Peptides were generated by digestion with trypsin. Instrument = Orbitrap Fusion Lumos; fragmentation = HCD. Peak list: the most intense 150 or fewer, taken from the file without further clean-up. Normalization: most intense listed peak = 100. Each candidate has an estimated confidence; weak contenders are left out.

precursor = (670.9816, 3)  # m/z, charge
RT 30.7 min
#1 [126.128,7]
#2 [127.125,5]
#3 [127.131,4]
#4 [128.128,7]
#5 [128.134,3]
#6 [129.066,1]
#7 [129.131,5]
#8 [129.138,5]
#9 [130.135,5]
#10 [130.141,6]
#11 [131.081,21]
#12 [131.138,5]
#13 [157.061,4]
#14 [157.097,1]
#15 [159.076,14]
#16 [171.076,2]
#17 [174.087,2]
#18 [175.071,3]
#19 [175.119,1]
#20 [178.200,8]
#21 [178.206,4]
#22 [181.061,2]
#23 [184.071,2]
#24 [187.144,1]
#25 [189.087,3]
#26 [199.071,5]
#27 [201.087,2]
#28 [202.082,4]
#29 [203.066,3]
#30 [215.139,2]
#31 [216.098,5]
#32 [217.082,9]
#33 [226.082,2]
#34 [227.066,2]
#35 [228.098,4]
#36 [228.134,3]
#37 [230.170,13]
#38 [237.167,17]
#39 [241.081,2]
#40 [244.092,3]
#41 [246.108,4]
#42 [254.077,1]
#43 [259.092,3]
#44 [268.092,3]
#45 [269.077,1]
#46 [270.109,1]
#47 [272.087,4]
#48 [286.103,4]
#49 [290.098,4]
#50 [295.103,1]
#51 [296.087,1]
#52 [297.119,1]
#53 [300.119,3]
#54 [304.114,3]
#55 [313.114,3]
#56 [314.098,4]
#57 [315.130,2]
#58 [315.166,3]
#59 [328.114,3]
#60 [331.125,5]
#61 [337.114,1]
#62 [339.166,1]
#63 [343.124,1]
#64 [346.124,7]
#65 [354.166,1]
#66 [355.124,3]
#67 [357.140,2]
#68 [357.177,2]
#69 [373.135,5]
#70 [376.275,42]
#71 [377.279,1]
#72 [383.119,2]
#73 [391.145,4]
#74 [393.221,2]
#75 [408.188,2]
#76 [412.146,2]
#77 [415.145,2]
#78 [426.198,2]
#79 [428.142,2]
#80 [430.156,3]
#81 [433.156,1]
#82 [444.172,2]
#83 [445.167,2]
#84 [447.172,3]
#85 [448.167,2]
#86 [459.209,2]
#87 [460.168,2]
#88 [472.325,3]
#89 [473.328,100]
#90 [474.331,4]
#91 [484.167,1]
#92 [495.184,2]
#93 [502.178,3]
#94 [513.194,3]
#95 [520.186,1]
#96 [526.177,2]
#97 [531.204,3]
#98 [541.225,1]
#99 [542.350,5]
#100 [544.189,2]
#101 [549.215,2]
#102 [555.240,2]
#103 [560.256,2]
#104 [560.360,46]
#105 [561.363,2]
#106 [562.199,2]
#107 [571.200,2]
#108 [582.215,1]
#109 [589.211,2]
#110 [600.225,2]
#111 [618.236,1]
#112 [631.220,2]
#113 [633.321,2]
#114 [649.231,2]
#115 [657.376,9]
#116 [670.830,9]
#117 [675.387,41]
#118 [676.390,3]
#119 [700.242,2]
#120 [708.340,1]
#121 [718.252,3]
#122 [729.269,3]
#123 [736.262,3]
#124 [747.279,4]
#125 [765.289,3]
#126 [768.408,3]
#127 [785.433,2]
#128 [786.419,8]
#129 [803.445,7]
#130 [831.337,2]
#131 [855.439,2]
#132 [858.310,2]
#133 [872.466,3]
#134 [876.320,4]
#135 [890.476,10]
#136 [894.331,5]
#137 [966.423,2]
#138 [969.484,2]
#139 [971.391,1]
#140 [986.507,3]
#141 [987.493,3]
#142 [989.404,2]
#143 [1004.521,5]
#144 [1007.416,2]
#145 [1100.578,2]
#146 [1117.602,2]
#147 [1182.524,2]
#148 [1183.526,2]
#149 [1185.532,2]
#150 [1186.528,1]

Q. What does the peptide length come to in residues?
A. Length: 17 residues.

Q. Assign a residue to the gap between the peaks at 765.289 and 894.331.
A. Peak-to-peak difference 129.042; matches glutamate (E), residue mass 129.043.

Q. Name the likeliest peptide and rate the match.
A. SASSDTSEELNSQDSPK(tmt)
Probability correct: 99%

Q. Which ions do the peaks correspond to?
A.
| m/z | ion |
|---|---|
| 376.275 | y1 |
| 473.328 | y2 |
| 237.167 | y2 2+ |
| 560.360 | y3 |
| 675.387 | y4 |
| 803.445 | y5 |
| 890.476 | y6 |
| 1004.521 | y7 |
| 1117.602 | y8 |
| 159.076 | b2 |
| 246.108 | b3 |
| 448.167 | b5 |
| 549.215 | b6 |
| 765.289 | b8 |
| 894.331 | b9 |
| 1007.416 | b10 |
| 542.350 | y3-H2O |
| 657.376 | y4-H2O |
| 785.433 | y5-H2O |
| 786.419 | y5-NH3 |
| 393.221 | y5-H2O 2+ |
| 872.466 | y6-H2O |
| 986.507 | y7-H2O |
| 987.493 | y7-NH3 |
| 1100.578 | y8-NH3 |
| 228.098 | b3-H2O |
| 315.130 | b4-H2O |
| 430.156 | b5-H2O |
| 531.204 | b6-H2O |
| 618.236 | b7-H2O |
| 747.279 | b8-H2O |
| 876.320 | b9-H2O |
| 989.404 | b10-H2O |
| 157.061 | SS-H2O internal |
| 171.076 | TS-H2O internal |
| 174.087 | NS-CO internal |
| 175.071 | SS internal |
| 184.071 | NS-H2O internal |
| 189.087 | TS internal |
| 199.071 | DT-H2O internal |
| 202.082 | NS internal |
| 203.066 | SD internal |
| 216.098 | SQ internal |
| 217.082 | DT internal |
| 228.134 | LN internal |
| 241.081 | EE-H2O internal |
| 244.092 | QD internal |
| 259.092 | EE internal |
| 272.087 | SSD-H2O internal |
| 286.103 | SDT-H2O internal |
| 290.098 | SSD internal |
| 300.119 | DSP internal |
| 304.114 | SDT internal |
| 313.114 | SQD-H2O internal |
| 315.166 | LNS internal |
| 328.114 | SEE-H2O internal |
| 331.125 | SQD internal |
| 339.166 | ELN-H2O internal |
| 346.124 | SEE internal |
| 357.177 | ELN internal |
| 391.145 | SSDT internal |
| 433.156 | DTSE internal |
| 445.167 | NSQD internal |
| 447.172 | TSEE internal |
| 459.209 | SEEL internal |
| 230.170 | intact tag |
| 126.128 | reporter |
| 127.125 | reporter |
| 127.131 | reporter |
| 128.128 | reporter |
| 128.134 | reporter |
| 129.131 | reporter |
| 129.138 | reporter |
| 130.135 | reporter |
| 130.141 | reporter |
| 131.138 | reporter |
| 377.279 | y1 isotope |
| 474.331 | y2 isotope |
| 561.363 | y3 isotope |
| 676.390 | y4 isotope |

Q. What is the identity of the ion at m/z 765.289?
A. At m/z 765.289: b8, corresponding to the first 8 residues (SASSDTSE), charge 1+.

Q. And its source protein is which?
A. Na(+)/H(+) exchange regulatory cofactor NHE-RF1 (Nherf1, P70441), residues 283 to 299.